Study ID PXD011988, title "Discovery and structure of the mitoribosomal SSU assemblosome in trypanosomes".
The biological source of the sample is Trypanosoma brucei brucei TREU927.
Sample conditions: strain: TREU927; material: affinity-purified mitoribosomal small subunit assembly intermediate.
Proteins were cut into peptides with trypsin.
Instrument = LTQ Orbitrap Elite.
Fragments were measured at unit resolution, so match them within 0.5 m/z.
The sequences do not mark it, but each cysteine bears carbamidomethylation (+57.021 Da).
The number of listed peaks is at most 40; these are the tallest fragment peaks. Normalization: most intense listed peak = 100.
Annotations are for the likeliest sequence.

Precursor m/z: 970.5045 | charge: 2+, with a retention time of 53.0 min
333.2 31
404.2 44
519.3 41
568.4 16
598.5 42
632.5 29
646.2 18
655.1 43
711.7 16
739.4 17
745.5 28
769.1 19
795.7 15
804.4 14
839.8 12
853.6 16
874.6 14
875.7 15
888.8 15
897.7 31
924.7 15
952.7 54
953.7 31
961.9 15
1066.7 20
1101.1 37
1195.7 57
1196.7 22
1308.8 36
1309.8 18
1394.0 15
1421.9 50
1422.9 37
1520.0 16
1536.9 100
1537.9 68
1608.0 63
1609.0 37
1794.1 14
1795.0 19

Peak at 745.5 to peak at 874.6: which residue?
A residue mass of 129.0, that of glutamate (E), matches the observed gap of 129.1.

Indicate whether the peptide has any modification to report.
Nope.

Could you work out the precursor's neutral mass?
It is 1938.994 Da, since (m/z − 1.00728) × 2 gives that value.

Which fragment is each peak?
333.2 = y2; 404.2 = y3; 519.3 = y4; 632.5 = y5; 745.5 = y6; 874.6 = y7; 568.4 = b6; 739.4 = b8; 853.6 = b9; 952.7 = b10; 1066.7 = b11; 1195.7 = b12; 598.5 = b12²⁺; 1308.8 = b13; 655.1 = b13²⁺; 1421.9 = b14; 1536.9 = b15; 769.1 = b15²⁺; 1608.0 = b16; 804.4 = b16²⁺; 1794.1 = b17; 897.7 = b17²⁺; 1520.0 = b15-NH3; 924.7 = a10; 1394.0 = a14; 711.7 = b14²⁺ or a8; 961.9 = parent-H2O²⁺; 953.7 = b10+i; 1196.7 = b12+i; 1309.8 = b13+i; 1422.9 = b14+i; 1537.9 = b15+i; 1609.0 = b16+i; 1795.0 = b17+i

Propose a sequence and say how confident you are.
* RGPSGLGNNVNELIDAWK - 0.99

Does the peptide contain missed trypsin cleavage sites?
Yes; the enzyme missed 1, after R1.

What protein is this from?
Uncharacterized protein (Tb11.01.1930, Q383R2), residues 182 to 199.

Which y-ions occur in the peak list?
y2, y3, y4, y5, y6 and y7.

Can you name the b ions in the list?
b6, b8, b9, b10, b11, b12, b13, b14, b15, b16 and b17.